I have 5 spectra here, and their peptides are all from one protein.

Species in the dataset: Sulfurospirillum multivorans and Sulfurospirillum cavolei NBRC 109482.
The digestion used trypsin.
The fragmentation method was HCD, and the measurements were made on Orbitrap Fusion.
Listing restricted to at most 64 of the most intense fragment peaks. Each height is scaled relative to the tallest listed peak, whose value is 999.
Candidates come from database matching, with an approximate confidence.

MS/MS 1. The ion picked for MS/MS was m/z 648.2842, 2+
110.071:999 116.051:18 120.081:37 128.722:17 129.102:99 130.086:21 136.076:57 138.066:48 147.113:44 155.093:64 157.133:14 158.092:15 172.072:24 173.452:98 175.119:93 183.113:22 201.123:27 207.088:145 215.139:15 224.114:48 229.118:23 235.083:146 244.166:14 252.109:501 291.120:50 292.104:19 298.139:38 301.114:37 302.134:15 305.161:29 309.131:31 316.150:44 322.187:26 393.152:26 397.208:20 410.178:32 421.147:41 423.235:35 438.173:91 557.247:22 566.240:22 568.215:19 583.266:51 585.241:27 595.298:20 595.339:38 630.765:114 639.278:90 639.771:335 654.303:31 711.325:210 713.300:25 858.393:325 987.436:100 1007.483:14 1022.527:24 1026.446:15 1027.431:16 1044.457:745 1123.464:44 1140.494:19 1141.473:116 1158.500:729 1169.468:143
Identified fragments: 175.119 -> y1 +R; 322.187 -> y2 +F; 423.235 -> y3 +T; 583.266 -> y4 +C(+57.02); 654.303 -> y5 +A; 711.325 -> y6 +G; 858.393 -> y7 +F; 987.436 -> y8 +E; 1044.457 -> y9 +G; 1158.500 -> y10 +N; 252.109 -> b2 +HN; 309.131 -> b3 +G; 438.173 -> b4 +E; 585.241 -> b5 +F; 713.300 -> b7 +GA; 158.092 -> y1-NH3; 305.161 -> y2-NH3; 566.240 -> y4-NH3; 1026.446 -> y9-H2O; 1027.431 -> y9-NH3; 1140.494 -> y10-H2O; 1141.473 -> y10-NH3; 235.083 -> b2-NH3; 291.120 -> b3-H2O; 292.104 -> b3-NH3; 421.147 -> b4-NH3; 568.215 -> b5-NH3; 224.114 -> a2; 410.178 -> a4; 557.247 -> a5; 639.278 -> precursor-H2O^2+; 639.771 -> precursor-NH3^2+; 172.072 -> NG internal; 301.114 -> NGE internal; 110.071 -> H immonium; 120.081 -> F immonium
Best candidate: HNGEFGAC(+57.02)TFR [almost certain]

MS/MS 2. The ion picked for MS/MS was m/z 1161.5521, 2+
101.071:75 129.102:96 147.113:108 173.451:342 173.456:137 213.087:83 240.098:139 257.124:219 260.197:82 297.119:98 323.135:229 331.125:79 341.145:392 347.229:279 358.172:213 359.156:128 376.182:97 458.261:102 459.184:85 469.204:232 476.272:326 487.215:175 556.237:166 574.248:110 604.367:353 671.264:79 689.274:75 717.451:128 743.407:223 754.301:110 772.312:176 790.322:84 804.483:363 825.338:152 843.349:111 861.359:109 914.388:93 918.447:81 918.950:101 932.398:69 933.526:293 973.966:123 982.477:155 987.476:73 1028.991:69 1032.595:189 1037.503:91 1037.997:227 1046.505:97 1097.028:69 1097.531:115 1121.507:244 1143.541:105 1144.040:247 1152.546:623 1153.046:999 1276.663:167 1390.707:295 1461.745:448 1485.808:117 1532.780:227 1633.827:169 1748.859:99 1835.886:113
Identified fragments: 147.113 -> y1 +K; 260.197 -> y2 +L; 347.229 -> y3 +S; 476.272 -> y4 +E; 604.367 -> y5 +K; 717.451 -> y6 +L; 804.483 -> y7 +S; 933.526 -> y8 +E; 1032.595 -> y9 +V; 1276.663 -> y11 +DE; 1390.707 -> y12 +N; 1461.745 -> y13 +A; 1532.780 -> y14 +A; 1633.827 -> y15 +T; 1748.859 -> y16 +D; 1835.886 -> y17 +S; 918.447 -> y17^2+; 982.477 -> y18^2+ +Q; 1046.505 -> y19^2+ +Q; 1097.028 -> y20^2+ +T; 359.156 -> b3 +ETQ; 487.215 -> b4 +Q; 574.248 -> b5 +S; 689.274 -> b6 +D; 790.322 -> b7 +T; 861.359 -> b8 +A; 932.398 -> b9 +A; 129.102 -> y1-H2O; 458.261 -> y4-H2O; 973.966 -> y18-NH3^2+; 1037.503 -> y19-H2O^2+; 1037.997 -> y19-NH3^2+; 213.087 -> b2-H2O; 341.145 -> b3-H2O; 469.204 -> b4-H2O; 556.237 -> b5-H2O; 671.264 -> b6-H2O; 772.312 -> b7-H2O; 843.349 -> b8-H2O; 914.388 -> b9-H2O; 1152.546 -> precursor-H2O^2+; 1153.046 -> precursor-NH3^2+; 257.124 -> QQ internal; 331.125 -> QSD internal; 358.172 -> TQQ internal; 459.184 -> QQSD internal; 101.071 -> Q immonium; 918.950 -> y17^2+ M+1; 1097.531 -> y20^2+ M+1
Best candidate: ETQQSDTAANDEVESLKESLK [almost certain]

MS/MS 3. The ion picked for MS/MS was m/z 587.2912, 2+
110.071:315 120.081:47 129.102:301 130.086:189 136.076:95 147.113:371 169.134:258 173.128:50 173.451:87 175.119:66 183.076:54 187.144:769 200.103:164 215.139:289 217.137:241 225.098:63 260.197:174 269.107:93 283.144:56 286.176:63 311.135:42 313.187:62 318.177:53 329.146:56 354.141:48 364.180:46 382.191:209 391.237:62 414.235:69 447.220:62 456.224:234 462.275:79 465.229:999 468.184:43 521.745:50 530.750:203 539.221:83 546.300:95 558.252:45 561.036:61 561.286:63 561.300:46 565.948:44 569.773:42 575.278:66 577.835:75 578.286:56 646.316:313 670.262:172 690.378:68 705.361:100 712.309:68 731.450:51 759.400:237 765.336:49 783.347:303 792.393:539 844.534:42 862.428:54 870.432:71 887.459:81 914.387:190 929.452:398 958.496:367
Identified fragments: 147.113 -> y1 +K; 260.197 -> y2 +L; 391.237 -> y3 +M; 462.275 -> y4 +A; 705.361 -> y6 +NE; 792.393 -> y7 +S; 929.452 -> y8 +H; 465.229 -> y8^2+; 530.750 -> y9^2+ +M; 382.191 -> b3 +LMH; 712.309 -> b6 +SNE; 783.347 -> b7 +A; 914.387 -> b8 +M; 129.102 -> y1-H2O; 130.086 -> y1-NH3; 456.224 -> y8-H2O^2+; 521.745 -> y9-H2O^2+; 364.180 -> b3-H2O; 765.336 -> b7-H2O; 217.137 -> a2; 578.286 -> precursor-H2O^2+; 225.098 -> HS internal; 269.107 -> MH internal; 468.184 -> HSNE internal; 110.071 -> H immonium
Best candidate: LMHSNEAMLK [almost certain]
Likely also present: TIAQIAQENGK (2+, m/z 586.82): 215.139 -> b2; 286.176 -> b3; 318.177 -> y3; 414.235 -> b4; 447.220 -> y4; 575.278 -> y5; 646.316 -> y6; 759.400 -> y7; 887.459 -> y8; 958.496 -> y9

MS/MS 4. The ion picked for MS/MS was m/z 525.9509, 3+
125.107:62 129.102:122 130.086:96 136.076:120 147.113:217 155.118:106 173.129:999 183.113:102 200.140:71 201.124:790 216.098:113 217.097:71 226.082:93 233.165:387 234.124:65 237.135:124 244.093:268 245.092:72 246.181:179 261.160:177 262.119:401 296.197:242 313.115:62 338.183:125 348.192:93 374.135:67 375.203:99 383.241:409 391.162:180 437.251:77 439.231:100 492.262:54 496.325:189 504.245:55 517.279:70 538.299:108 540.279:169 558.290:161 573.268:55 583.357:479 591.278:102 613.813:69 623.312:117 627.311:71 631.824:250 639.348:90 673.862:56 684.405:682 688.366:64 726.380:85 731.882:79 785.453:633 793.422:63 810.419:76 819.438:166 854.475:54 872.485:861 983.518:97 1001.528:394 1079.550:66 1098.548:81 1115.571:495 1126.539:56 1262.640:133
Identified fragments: 147.113 -> y1 +K; 246.181 -> y2 +V; 383.241 -> y3 +H; 496.325 -> y4 +L; 583.357 -> y5 +S; 684.405 -> y6 +T; 785.453 -> y7 +T; 872.485 -> y8 +S; 1001.528 -> y9 +E; 1115.571 -> y10 +N; 558.290 -> y10^2+; 1262.640 -> y11 +F; 631.824 -> y11^2+; 688.366 -> y12^2+ +L; 731.882 -> y13^2+ +S; 201.124 -> b2 +LS; 129.102 -> y1-H2O; 130.086 -> y1-NH3; 854.475 -> y8-H2O; 983.518 -> y9-H2O; 492.262 -> y9-H2O^2+; 1098.548 -> y10-NH3; 623.312 -> y11-NH3^2+; 183.113 -> b2-H2O; 296.197 -> b3-H2O; 173.129 -> a2; 216.098 -> NE-CO internal; 226.082 -> NE-H2O internal; 233.165 -> LF-CO internal; 234.124 -> FN-CO internal; 237.135 -> HV internal; 244.093 -> NE internal; 261.160 -> LF internal; 262.119 -> FN internal; 338.183 -> SLH internal; 348.192 -> SLF internal; 375.203 -> LFN internal; 391.162 -> FNE internal; 437.251 -> SLHV internal; 439.231 -> TSLH internal; 504.245 -> LFNE internal
Best candidate: LSLFNESTTSLHVK [almost certain]

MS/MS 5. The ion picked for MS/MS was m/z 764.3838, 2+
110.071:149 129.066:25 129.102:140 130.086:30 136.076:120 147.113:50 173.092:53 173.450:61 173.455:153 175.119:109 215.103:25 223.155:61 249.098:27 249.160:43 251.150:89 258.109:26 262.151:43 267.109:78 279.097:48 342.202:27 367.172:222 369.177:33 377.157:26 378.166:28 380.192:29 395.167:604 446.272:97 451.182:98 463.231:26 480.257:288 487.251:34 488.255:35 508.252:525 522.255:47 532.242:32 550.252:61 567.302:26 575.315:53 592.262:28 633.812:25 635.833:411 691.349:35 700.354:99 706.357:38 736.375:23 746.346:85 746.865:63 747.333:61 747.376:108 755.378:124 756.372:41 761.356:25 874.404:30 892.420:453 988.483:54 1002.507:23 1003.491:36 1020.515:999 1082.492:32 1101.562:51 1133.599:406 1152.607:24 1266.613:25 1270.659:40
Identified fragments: 175.119 -> y1 +R; 262.151 -> y2 +S; 446.272 -> y4 +AL; 575.315 -> y5 +E; 706.357 -> y6 +M; 892.420 -> y8 +EG; 1020.515 -> y9 +K; 1133.599 -> y10 +I; 567.302 -> y10^2+; 1270.659 -> y11 +H; 635.833 -> y11^2+; 700.354 -> y12^2+ +E; 129.066 -> b2 +GA; 258.109 -> b3 +E; 395.167 -> b4 +H; 508.252 -> b5 +I; 1082.492 -> b10; 1266.613 -> b12 +AL; 633.812 -> b12^2+; 746.346 -> y7-NH3; 874.404 -> y8-H2O; 1002.507 -> y9-H2O; 1003.491 -> y9-NH3; 691.349 -> y12-H2O^2+; 377.157 -> b4-H2O; 747.376 -> b7-H2O; 367.172 -> a4; 480.257 -> a5; 755.378 -> precursor-H2O^2+; 223.155 -> HI-CO internal; 249.098 -> EH-H2O internal; 251.150 -> HI internal; 267.109 -> EH internal; 380.192 -> EHI internal; 110.071 -> H immonium
Best candidate: GAEHIKEGMEALSR [almost certain]

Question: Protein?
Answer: Membrane protein (SMUL_1253, A0AA86ALM7, Sulfurospirillum multivorans).

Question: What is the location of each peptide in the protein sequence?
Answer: HNGEFGACTFR (86-96), GAEHIKEGMEALSR (294-307), LSLFNESTTSLHVK (326-339), LMHSNEAMLK (340-349), ETQQSDTAANDEVESLKESLK (360-380).

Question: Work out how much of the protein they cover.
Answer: Sequence coverage: 70/397 residues, 18%.